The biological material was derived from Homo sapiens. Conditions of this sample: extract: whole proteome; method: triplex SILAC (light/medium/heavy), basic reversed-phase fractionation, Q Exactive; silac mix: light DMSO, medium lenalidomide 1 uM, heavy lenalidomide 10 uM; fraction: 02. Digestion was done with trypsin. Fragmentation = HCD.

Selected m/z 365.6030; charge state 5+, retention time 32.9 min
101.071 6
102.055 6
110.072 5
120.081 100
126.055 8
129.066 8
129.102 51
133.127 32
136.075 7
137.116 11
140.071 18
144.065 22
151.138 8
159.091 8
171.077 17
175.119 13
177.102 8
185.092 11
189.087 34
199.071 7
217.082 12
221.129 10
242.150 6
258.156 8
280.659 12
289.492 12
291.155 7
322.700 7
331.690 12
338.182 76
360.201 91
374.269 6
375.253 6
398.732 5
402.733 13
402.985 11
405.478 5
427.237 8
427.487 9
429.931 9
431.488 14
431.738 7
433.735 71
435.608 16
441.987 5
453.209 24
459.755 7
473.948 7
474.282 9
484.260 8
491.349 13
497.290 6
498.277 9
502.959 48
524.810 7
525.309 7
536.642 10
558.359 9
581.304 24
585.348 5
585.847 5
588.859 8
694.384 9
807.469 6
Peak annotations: y2 = 338.18, y12 3+ = 502.96, a2 = 189.09, y3 = 453.21, y4 = 581.30, y10 3+ = 435.61, y1 = 175.12, b2 = 217.08, y13 3+ = 536.64, y5 = 694.38, y11 3+ 13C = 474.28, y9 2+ = 588.86, y8 2+ 13C = 525.31, y8 2+ = 524.81, imm Y = 136.08, y11 3+ = 473.95, b2-H2O = 199.07, y4 2+ = 291.16, y7-NH3 2+ = 459.76, y6 = 807.47, imm Q = 101.07
Proposed peptide: TDTSDKKLQLIKDYR
Probability: 99%
PTMs: none
Formula: C79H134N22O27
Calculated monoisotopic mass: 1822.9789 Da
Cleavages seen: 12 of 14
From protein: 14-3-3 protein theta (YWHAQ, P27348)
Location: 69-83
Precursor neutral mass: 1822.979 Da
Stretches of unproven order: T1-D2, L8-Q9